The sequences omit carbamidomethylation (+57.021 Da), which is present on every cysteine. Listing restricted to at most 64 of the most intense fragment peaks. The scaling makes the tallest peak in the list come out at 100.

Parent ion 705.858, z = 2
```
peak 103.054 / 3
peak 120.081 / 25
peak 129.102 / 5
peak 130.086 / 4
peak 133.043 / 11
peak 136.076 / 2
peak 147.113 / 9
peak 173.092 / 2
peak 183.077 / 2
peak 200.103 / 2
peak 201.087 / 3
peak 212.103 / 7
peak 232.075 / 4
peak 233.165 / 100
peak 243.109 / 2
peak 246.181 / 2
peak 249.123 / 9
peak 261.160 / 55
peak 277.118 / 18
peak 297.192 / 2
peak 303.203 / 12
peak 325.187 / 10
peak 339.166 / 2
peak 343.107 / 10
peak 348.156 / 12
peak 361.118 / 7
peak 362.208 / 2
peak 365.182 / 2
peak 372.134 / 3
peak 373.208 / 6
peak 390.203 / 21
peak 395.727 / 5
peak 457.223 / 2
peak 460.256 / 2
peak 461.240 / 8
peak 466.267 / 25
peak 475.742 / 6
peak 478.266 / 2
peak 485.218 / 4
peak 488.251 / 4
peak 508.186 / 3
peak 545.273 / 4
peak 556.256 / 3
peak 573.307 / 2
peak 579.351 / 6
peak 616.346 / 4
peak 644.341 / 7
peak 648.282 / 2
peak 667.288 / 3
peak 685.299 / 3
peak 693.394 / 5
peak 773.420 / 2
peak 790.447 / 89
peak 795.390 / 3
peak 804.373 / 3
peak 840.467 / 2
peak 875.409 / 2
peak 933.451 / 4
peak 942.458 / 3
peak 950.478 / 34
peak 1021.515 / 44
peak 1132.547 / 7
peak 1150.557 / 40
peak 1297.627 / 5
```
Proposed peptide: LFEACPNIYGVK
Chance of being right: 0.99
Also possible: -
Chemical formula: C65H99N15O18S | Explained intensity: 92% | Backbone bonds with an ion: 11 of 11 | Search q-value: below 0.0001 | Taxon: Sulfurospirillum multivorans | Residues the ladder does not order: none
What each peak is:
147.11  y1 +K
246.18  y2 +V
303.20  y3 +G
466.27  y4 +Y
579.35  y5 +I
693.39  y6 +N
790.45  y7 +P
395.73  y7^2+
950.48  y8 +C
475.74  y8^2+
1021.52  y9 +A
1150.56  y10 +E
1297.63  y11 +F
261.16  b2 +LF
390.20  b3 +E
461.24  b4 +A
129.10  y1-H2O
130.09  y1-NH3
773.42  y7-NH3
933.45  y8-NH3
1132.55  y10-H2O
233.17  a2
362.21  a3
173.09  int(EA-CO)
183.08  int(EA-H2O)
201.09  int(EA)
212.10  int(PN)
232.08  int(AC)
249.12  int(FE-CO)
277.12  int(FE)
325.19  int(PNI)
343.11  int(EAC-H2O)
348.16  int(FEA)
361.12  int(EAC)
372.13  int(CPN)
485.22  int(CPNI)
488.25  int(PNIY)
508.19  int(FEAC)
545.27  int(PNIYG)
644.34  int(PNIYGV)
120.08  Imm-F
133.04  Imm-C(cam)
136.08  Imm-Y

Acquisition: Organisms in this study: Sulfurospirillum multivorans and Sulfurospirillum cavolei NBRC 109482. The sample: material: cells; extract: crude extract, short SDS gel cleanup. The proteins were cleaved with trypsin. These are HCD spectra acquired on Orbitrap Fusion.